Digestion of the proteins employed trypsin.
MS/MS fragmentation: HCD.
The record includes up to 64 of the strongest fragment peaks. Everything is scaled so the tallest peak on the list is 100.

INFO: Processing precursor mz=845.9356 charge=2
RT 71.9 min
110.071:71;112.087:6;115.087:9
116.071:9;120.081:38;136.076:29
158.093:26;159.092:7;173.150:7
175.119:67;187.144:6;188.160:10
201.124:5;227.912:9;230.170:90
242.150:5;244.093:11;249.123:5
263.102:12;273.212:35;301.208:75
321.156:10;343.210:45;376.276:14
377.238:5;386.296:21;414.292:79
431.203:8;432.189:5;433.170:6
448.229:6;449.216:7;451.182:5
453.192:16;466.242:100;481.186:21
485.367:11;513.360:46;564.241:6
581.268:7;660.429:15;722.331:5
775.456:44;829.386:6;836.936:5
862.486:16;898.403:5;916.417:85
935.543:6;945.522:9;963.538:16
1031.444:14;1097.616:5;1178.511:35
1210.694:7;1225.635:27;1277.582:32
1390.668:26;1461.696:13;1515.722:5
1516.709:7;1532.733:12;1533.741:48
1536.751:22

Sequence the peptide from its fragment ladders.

The precursor m/z of 845.9356 at charge 2+ translates to a neutral mass of 1689.857 Da.

y ladder from the C-terminus, baseline water + proton = 19.018:
y1 175.119: +156.101 = R
y3 466.242: +291.123 = a gap that could be Q + Y
y4 581.268: +115.026 = D
y6 829.386: +248.118 = a gap that could be F + T
y7 916.417: +87.031 = S
y8 1031.444: +115.027 = D
y9 1178.511: +147.067 = F
y10 1277.582: +99.071 = V
y11 1390.668: +113.086 = L/I
Between the last y ion and the whole peptide (MH+): 300.20 = A with the terminal +229.16

Here is the b series, read from the N-terminus and starting from a proton (1.007):
b1 301.208: +300.201 = A with the terminal +229.16
b2 414.292: +113.084 = L/I
b3 513.360: +99.068 = V
b4 660.429: +147.069 = F
b5 775.456: +115.027 = D
b6 862.486: +87.030 = S
b7 963.538: +101.052 = T
b9 1225.635: +262.097 = a gap that could be D + F, or M + M
Beyond the last b ion, up to the whole peptide (MH+, less water): 447.22 = a stretch of undetermined residues

From b 963.538, y 581.268 and the neutral mass: 147.07 = F

Together the steps give [+229.1629]-ALVFDSTFD<gap 291.123>R, with each open stretch written as its mass. L stands for leucine or isoleucine, which have the same mass.

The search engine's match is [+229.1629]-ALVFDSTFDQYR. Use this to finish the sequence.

- QY: calculated 291.122, observed 291.123
Peptide mass: 1689.857 Da (calculated).

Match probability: 99%
Fragment ions: 466.24 (y3), 230.17 (cleaved tag), 916.42 (y7), 414.29 (b2), 301.21 (b1), 175.12 (y1), 513.36 (b3), 775.46 (b5), 120.08 (Imm-F), 1178.51 (y9), 273.21 (a1), 1277.58 (y10), 136.08 (Imm-Y), 1225.64 (b9), 158.09 (y1-NH3), 1390.67 (y11), 386.30 (a2), 963.54 (b7), 862.49 (b6), 660.43 (b4), 1031.44 (y8), 263.10 (internal FD), 485.37 (a3), 244.09 (internal DQ), 321.16 (y2-NH3), 945.52 (b7-H2O), 581.27 (y4), 449.22 (y3-NH3), 112.09 (Imm-R-NH3), 935.54 (a7), 829.39 (y6), 448.23 (y3-H2O), 564.24 (y4-NH3), 249.12 (internal TF), 836.94 (precursor-H2O++), 898.40 (y7-H2O), 451.18 (internal FDST)